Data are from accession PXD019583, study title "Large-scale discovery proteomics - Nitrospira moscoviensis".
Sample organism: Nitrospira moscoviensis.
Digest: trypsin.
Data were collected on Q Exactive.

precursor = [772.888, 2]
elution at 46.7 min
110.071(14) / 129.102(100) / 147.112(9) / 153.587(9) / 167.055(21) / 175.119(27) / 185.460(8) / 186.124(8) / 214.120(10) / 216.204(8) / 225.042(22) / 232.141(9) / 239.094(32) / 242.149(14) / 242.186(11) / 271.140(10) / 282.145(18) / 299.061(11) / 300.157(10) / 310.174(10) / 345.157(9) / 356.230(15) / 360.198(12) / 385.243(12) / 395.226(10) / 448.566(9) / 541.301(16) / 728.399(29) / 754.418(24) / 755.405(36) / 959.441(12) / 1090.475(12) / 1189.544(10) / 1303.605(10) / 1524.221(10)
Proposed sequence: IKNVMASFNTEYK
Estimated confidence: firm, 99%
Runners-up: nothing close
Monoisotopic mass: 1543.7705 Da
Bond coverage: 6 of 12
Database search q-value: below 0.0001
Source protein: Putative peptidase (tldD, A0A0K2GAC9)
Location: 168-180
Precursor neutral mass: 1543.761 Da
Order taken from the database: I1-K2, A6-E11
Peak identities: y1-H2O 129.102; b3 356.230; y9 1090.475; y8 959.441; b2 242.186; y2 310.174; y10 1189.544; y11 1303.605; y1 147.112